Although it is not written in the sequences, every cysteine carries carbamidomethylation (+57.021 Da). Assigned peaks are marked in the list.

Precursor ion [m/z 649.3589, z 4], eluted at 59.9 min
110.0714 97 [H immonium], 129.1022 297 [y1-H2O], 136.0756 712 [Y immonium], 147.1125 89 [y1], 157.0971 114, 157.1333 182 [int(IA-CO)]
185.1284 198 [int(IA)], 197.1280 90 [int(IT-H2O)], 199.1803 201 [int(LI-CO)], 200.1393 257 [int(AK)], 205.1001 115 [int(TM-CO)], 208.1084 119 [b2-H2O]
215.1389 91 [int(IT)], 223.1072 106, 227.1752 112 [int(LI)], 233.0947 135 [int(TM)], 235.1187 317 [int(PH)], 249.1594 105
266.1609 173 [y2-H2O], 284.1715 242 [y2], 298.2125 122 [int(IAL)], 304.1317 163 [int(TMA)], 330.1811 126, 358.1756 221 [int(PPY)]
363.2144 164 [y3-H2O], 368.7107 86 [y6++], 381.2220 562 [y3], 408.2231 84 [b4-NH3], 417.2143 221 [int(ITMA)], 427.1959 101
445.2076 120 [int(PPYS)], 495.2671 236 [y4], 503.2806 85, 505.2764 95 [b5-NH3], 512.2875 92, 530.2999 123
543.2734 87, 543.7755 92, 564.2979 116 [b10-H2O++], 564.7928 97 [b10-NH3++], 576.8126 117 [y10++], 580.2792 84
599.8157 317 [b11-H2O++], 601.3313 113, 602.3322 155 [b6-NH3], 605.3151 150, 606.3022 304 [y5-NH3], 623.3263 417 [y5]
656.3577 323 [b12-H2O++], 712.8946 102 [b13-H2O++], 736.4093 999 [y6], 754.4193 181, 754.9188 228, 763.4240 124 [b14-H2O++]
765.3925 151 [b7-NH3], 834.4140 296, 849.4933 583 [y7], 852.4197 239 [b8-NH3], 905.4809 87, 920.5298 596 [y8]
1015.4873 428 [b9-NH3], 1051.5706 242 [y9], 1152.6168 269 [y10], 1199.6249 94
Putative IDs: {"QPAKPPYSYIALITMAILQNPHK": 0.90}
PTMs: none | Calculated monoisotopic mass: 2593.4091 Da | Mass error: -1.0 ppm | Intensity explained: 83% | Bonds covered: 10 of 22

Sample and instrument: Sampled organism(s): Homo sapiens. The protease used was trypsin. Fragmentation used: HCD.